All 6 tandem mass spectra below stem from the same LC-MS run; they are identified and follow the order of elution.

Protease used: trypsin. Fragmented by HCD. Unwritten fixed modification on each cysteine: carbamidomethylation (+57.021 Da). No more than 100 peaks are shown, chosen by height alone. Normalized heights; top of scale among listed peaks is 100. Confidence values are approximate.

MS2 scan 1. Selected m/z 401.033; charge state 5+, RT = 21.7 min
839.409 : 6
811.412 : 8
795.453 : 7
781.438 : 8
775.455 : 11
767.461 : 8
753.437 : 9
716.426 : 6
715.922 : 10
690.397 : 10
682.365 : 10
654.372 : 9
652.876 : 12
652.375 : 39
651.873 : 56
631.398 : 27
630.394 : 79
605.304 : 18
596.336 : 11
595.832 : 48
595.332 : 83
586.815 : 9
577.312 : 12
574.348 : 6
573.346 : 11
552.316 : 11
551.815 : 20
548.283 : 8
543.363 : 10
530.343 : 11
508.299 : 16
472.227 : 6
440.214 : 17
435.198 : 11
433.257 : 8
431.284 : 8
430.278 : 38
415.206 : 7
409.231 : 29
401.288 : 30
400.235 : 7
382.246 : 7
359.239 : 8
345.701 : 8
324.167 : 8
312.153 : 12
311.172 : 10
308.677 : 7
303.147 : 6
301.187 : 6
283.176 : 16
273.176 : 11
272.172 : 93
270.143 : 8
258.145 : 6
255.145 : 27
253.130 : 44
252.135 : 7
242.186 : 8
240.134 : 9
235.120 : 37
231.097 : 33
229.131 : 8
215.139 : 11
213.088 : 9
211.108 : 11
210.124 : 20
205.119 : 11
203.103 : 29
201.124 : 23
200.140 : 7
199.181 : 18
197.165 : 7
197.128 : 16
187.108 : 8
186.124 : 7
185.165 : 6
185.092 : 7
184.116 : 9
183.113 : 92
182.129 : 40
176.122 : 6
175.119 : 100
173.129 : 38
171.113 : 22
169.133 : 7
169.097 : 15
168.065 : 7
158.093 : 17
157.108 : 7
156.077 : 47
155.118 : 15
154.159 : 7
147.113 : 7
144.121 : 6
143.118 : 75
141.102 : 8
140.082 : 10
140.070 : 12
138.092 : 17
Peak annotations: y1-H2O 157.108, y1-NH3 158.093, y1 175.119, y1 M+1 176.122, a2 200.140, y3^2 205.119, b2-H2O 210.124, b2-NH3 211.108, internal-LSG-H2O 240.134, y2-NH3 255.145, internal-LSG 258.145, y2 272.172, y2 M+1 273.176, a3 301.187, b3-H2O 311.172, b3-NH3 312.153, y3 409.231, internal-SGNR 415.206, b4-H2O 440.214, y4 508.299, y10^2 551.815, y10^2 M+1 552.316, y11-NH3^2 586.815, y11^2 595.332, y11^2 M+1 595.832, y11^2 M+2 596.336, y12^2 651.873, y12^2 M+1 652.375, y12^2 M+2 652.876, y13^2 715.922, y13^2 M+1 716.426, y7 775.455
Sequence: QVTELKLSGNRGPLVHPR, probability 99%

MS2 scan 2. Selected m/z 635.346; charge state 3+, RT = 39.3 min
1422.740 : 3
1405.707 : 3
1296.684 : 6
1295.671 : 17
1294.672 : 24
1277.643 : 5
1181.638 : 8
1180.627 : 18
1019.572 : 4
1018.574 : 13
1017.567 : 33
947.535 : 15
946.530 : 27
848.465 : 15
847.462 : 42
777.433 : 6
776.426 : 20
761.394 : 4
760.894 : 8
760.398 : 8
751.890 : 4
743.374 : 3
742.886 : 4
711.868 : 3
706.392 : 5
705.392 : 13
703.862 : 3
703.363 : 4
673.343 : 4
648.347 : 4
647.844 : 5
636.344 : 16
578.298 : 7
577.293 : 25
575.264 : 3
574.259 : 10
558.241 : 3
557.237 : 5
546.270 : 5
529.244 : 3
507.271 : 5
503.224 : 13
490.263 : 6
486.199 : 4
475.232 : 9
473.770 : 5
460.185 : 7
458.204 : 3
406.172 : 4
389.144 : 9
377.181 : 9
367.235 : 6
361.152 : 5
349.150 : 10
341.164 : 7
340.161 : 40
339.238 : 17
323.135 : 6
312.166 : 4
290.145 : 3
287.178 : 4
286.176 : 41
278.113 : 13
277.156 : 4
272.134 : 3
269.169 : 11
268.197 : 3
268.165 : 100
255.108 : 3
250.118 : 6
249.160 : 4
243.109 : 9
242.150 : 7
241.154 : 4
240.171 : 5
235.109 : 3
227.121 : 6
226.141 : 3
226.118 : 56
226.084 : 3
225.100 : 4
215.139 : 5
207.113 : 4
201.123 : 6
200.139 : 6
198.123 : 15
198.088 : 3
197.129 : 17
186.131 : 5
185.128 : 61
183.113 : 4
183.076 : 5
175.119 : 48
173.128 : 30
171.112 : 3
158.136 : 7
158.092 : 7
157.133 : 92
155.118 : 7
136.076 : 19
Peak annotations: immonium Y 136.076, a2 157.133, y1-NH3 158.092, a2 M+1 158.136, internal-AV 171.112, internal-TV-CO 173.128, y1 175.119, internal-TV-H2O 183.113, b2 185.128, b2 M+1 186.131, internal-VP 197.129, internal-PQ-CO 198.123, internal-AK 200.139, internal-TV 201.123, internal-YA-CO 207.113, internal-LT 215.139, internal-PQ 226.118, internal-PQ M+1 227.121, internal-YA 235.109, internal-AVA 242.150, internal-QN 243.109, internal-NY-CO 250.118, b3-H2O 268.165, b3-H2O M+1 269.169, y2-H2O 272.134, internal-NY 278.113, b3 286.176, b3 M+1 287.178, y2 290.145, internal-PQN 340.161, internal-PQN M+1 341.164, internal-NYA 349.150, b4-H2O 367.235, y3 377.181, internal-QNY 406.172, y9^2 473.770, y4 490.263, internal-PQNY 503.224, internal-PQNYA 574.259, internal-PQNYA M+1 575.264, y5 577.293, y5 M+1 578.298, y12^2 647.844, y12^2 M+1 648.347, y13-NH3^2 703.363, y13-NH3^2 M+1 703.862, y6 705.392, y6 M+1 706.392, y13^2 711.868, y14-NH3^2 751.890, y14^2 760.398, y14^2 M+1 760.894, y14^2 M+2 761.394, y7 776.426, y7 M+1 777.433, y8 847.462, y8 M+1 848.465, y9 946.530, y9 M+1 947.535, y10 1017.567, y10 M+1 1018.574, y10 M+2 1019.572, y11 1180.627, y11 M+1 1181.638, y12-NH3 1277.643, y12 1294.672, y12 M+1 1295.671, y12 M+2 1296.684, y13-NH3 1405.707, y13 1422.740
Sequence: ALTVPQNYAVAAKSLSDR, probability 99%

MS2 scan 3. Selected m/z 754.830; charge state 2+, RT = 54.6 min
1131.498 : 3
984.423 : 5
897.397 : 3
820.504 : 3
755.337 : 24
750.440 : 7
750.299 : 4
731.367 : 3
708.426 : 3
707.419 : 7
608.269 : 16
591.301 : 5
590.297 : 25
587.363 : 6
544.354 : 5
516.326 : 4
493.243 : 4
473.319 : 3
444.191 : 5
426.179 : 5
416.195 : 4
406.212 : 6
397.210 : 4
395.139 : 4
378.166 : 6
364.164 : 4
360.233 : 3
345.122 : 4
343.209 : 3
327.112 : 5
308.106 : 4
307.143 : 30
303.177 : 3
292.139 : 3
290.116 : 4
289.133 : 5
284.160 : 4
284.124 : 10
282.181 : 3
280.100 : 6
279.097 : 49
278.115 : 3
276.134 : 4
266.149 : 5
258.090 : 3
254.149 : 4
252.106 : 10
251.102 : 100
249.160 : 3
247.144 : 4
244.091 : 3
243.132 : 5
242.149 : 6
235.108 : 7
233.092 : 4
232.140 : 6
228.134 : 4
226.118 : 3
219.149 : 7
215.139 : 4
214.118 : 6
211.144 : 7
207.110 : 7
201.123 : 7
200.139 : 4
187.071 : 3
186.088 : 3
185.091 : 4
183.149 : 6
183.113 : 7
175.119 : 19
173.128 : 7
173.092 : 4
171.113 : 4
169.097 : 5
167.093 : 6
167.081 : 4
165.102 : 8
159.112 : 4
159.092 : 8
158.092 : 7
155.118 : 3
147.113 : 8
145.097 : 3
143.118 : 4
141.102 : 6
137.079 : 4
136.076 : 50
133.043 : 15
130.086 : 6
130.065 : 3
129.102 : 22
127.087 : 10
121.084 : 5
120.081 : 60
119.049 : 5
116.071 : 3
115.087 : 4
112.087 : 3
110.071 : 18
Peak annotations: immonium F 120.081, immonium F M+1 121.084, y1-H2O 129.102, y1-NH3 130.086, immonium C(cam) 133.043, immonium Y 136.076, immonium Y M+1 137.079, y1 147.113, internal-PS-H2O 167.081, internal-PS 185.091, internal-VF-CO 219.149, internal-FS 235.108, internal-VF 247.144, a2 251.102, a2 M+1 252.106, internal-CP 258.090, internal-PSV-H2O 266.149, b2 279.097, b2 M+1 280.100, internal-PSV 284.160, y2-H2O 289.133, y2-NH3 290.116, y2 307.143, internal-FC 308.106, internal-CPS-H2O 327.112, internal-CPS 345.122, b3 378.166, internal-SFC 395.139, y3 406.212, internal-CPSV 444.191, y4 493.243, y5 590.297, y5 M+1 591.301, y7 897.397, y8 984.423, y9 1131.498
Sequence: DYVFSFCPSVCK, probability 99%

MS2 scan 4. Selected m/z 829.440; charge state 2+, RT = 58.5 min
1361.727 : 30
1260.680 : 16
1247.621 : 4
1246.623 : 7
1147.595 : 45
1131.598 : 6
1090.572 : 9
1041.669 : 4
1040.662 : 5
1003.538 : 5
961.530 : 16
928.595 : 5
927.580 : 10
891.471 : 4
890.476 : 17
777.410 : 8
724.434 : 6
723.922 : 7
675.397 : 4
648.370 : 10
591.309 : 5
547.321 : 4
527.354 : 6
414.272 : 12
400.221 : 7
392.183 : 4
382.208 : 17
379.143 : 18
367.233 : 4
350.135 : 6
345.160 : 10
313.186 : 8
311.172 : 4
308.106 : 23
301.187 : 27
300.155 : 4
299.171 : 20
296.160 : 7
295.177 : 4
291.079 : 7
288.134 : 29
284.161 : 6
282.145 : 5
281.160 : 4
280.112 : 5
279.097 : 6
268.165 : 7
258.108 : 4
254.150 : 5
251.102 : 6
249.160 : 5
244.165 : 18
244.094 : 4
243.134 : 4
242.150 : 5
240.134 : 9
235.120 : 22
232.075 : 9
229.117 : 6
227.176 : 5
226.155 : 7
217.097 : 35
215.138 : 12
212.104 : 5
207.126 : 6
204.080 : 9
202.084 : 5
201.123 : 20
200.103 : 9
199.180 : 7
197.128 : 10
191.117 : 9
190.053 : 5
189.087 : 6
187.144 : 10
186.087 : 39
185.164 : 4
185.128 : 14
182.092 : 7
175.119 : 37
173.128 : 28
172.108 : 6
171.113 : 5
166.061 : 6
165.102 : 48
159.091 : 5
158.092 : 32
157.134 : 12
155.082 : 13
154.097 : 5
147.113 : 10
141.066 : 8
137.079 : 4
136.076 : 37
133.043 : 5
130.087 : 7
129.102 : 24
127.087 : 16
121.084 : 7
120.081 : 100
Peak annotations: y1-NH3 158.092, a2 172.108, y1 175.119, b2-H2O 182.092, b2 200.103, b3-H2O 295.177, b3-NH3 296.160, b3 313.186, y5 591.309, y9 1003.538, y10 1131.598, y11 1246.623, y11 M+1 1247.621
Sequence: QALVDQLGLESLTDR, probability 90%

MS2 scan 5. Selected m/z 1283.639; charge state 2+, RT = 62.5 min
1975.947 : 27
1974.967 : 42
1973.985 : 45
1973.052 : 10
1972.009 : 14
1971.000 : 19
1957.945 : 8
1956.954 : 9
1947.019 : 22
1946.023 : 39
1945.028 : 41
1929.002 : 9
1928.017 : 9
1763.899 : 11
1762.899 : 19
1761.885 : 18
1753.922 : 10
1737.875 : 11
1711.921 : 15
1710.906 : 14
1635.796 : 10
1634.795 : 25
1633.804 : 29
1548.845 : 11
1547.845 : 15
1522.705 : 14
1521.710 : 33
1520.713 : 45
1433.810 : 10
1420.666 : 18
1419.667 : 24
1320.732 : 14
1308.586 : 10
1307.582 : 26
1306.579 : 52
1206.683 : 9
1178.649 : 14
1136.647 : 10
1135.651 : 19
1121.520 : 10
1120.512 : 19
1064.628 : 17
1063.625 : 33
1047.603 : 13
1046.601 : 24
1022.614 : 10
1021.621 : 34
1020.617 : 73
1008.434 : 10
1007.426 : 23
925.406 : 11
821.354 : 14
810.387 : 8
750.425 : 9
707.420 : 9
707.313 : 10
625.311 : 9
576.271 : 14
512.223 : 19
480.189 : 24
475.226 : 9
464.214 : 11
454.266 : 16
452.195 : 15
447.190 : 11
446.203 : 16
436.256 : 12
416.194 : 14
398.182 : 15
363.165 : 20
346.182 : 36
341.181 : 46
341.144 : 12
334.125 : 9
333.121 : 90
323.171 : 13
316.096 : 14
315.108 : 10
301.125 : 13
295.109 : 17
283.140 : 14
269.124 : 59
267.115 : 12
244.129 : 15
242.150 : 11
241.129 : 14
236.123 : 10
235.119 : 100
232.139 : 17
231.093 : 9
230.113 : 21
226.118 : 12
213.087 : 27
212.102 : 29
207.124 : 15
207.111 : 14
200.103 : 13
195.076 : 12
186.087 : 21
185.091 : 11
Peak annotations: a2 207.111, internal-PDK 341.181, y3 346.182, internal-PDKL 454.266, y4 475.226, y5 576.271, y6 707.313, y7 821.354, y8 1007.426, y8 M+1 1008.434, y9 1120.512, y9 M+1 1121.520, y11 1306.579, y11 M+1 1307.582, y11 M+2 1308.586, y12 1419.667, y12 M+1 1420.666, y13 1520.713, y13 M+1 1521.710, y13 M+2 1522.705, y14 1633.804, y14 M+1 1634.795, y14 M+2 1635.796, y15 1761.885, y15 M+1 1762.899, y15 M+2 1763.899, y17-NH3 1956.954, y17-NH3 M+1 1957.945, y17 1973.985
Sequence: YAKTEPDKLTLGEIWNMTEGNR, probability 99%

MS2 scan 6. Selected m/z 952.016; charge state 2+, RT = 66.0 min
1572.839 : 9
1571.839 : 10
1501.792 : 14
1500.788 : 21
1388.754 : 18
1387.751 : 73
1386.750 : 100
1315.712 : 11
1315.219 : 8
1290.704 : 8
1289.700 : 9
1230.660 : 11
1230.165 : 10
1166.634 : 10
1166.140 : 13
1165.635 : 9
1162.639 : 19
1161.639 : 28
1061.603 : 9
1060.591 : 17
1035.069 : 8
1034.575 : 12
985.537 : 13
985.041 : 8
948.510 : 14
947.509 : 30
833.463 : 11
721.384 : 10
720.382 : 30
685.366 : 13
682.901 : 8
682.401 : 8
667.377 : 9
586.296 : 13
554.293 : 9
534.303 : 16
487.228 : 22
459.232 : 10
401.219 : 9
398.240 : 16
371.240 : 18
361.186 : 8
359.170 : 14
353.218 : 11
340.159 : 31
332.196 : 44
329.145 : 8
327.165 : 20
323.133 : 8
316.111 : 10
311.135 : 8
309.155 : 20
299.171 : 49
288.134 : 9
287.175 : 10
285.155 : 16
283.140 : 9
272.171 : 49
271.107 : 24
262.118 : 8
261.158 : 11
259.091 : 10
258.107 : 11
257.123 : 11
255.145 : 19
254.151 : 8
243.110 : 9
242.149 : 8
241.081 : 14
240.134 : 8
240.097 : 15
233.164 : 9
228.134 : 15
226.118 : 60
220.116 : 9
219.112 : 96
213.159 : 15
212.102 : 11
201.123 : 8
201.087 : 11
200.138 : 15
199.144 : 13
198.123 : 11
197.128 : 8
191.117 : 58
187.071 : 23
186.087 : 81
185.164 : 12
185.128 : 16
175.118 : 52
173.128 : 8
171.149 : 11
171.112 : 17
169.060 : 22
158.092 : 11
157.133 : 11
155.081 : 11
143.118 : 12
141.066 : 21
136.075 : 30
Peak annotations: immonium Y 136.075, y1-NH3 158.092, y1 175.118, a2 191.117, b2 219.112, b2 M+1 220.116, y2-NH3 255.145, y2 272.171, internal-ANP 283.140, internal-LAN 299.171, internal-PQT-H2O 309.155, internal-PQT 327.165, b3 332.196, internal-NPQ 340.159, y3 371.240, y4 534.303, internal-PQTIN 554.293, internal-PQTINI 667.377, y11-NH3^2 685.366, y5 720.382, y5 M+1 721.384, y6 833.463, y7 947.509, y7 M+1 948.510, y8 1060.591, y8 M+1 1061.603, y9 1161.639, y9 M+1 1162.639, b11-H2O 1165.635, b11-H2O M+1 1166.634, y10 1289.700, y10 M+1 1290.704, y11 1386.750, y11 M+1 1387.751, y11 M+2 1388.754, y12 1500.788, y12 M+1 1501.792, y13 1571.839, y13 M+1 1572.839
Sequence: AFLANPQTINIWYVPR, probability 99%